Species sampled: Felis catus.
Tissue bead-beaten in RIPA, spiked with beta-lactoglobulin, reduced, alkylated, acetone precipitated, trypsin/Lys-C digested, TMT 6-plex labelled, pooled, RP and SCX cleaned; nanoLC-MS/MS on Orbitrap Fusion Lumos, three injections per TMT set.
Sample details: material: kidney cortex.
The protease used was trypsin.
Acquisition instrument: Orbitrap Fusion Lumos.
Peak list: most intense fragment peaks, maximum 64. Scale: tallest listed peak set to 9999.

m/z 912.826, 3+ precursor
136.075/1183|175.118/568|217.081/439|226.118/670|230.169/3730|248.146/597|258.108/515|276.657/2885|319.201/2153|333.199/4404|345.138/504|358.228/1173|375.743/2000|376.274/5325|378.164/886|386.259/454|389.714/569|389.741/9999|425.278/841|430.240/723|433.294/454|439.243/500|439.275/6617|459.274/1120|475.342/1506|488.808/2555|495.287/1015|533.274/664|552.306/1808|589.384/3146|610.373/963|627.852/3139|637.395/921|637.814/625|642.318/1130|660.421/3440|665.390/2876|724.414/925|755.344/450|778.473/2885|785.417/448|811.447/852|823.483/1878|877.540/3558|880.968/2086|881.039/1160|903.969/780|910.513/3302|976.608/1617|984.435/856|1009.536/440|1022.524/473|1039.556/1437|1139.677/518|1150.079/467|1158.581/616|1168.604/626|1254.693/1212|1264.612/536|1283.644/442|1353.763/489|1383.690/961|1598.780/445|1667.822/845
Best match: [TMT6plex]-GAHGIIVVYDVTDQESYANVK[TMT6plex] (99%)
Molecular formula: C117[13C]8H196N28[15N]2O38 | Calculated mass: 2735.4536 Da | From protein: small monomeric GTPase (SAP30BP, A0ABI8ARW6) | Protein's organism: Felis catus | Stretches of unproven order: G1-A2, T12-D13
Assignments: 389.74 is b6^2, 439.28 is b7^2, 376.27 is y1, 333.20 is b5^2, 230.17 is whole tag, 877.54 is b7, 660.42 is y4, 910.51 is y6, 589.38 is y3, 627.85 is b10^2, 276.66 is b4^2, 778.47 is b6, 665.39 is b5, 488.81 is b8^2, 823.48 is y5, 552.31 is b4, 976.61 is b8, 475.34 is y2, 1039.56 is y7, 1254.69 is b10, 136.08 is Y immonium, 358.23 is b2, 495.29 is b3, 1383.69 is y10, 637.40 is a5, 378.16 is internal VYD, 248.15 is b3^2, 1139.68 is b9, 258.11 is internal QE, 345.14 is internal TDQ, 1353.76 is b11, 1022.52 is y7-NH3, 785.42 is b13^2, 217.08 is internal TD